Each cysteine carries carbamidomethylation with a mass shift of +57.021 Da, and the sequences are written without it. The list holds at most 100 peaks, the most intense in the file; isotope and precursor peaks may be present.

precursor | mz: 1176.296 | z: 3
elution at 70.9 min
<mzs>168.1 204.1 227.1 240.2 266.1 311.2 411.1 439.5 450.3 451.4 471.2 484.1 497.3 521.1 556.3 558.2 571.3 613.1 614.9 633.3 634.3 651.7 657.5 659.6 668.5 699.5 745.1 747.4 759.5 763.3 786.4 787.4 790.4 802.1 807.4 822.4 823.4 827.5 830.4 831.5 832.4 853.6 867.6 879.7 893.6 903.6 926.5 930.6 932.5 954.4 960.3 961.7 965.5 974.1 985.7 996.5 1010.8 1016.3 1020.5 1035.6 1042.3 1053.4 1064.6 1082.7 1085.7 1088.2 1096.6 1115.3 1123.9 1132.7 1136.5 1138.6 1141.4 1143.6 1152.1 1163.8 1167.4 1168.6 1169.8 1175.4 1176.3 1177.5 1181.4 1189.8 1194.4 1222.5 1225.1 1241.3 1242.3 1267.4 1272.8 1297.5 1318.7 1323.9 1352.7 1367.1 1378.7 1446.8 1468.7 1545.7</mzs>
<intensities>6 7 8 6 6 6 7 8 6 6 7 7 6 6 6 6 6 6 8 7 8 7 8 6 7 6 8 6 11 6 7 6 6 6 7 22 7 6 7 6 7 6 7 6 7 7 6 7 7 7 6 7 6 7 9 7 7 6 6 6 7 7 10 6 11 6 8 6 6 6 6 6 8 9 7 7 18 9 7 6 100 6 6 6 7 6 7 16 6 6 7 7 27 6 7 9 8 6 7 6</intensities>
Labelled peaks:
m/z 168.1: y1-NH3
m/z 227.1: b2
m/z 484.1: y4
m/z 571.3: y5
m/z 668.5: y6
m/z 763.3: b7
m/z 822.4: y8
m/z 823.4: y8 M+1
m/z 930.6: b9-NH3
m/z 1088.2: y22^2+
m/z 1096.6: b20-NH3^2+ or b20-H2O^2+
m/z 1189.8: b11
m/z 1318.7: y14
m/z 1352.7: b12
m/z 1468.7: y29^2+
Putative peptide: LLHINATALLEYPEYSGPLLPASAVAPGPSALDR[+10.0083] - 0.70

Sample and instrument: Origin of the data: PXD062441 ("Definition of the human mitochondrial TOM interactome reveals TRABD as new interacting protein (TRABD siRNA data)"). Taxon: Homo sapiens. Recorded for this sample: strain: HEK293 Flp-In T-REx; material: whole cell lysate; medium: SILAC DMEM high glucose with 10% dialyzed FBS; time: 72 h after siRNA transfection; silac mix: TRABD siRNA versus non-targeting siRNA. The enzyme used for digestion was trypsin. Setup: Orbitrap Ascend, HCD. Fragment masses are of low resolution, good to about 0.5 m/z.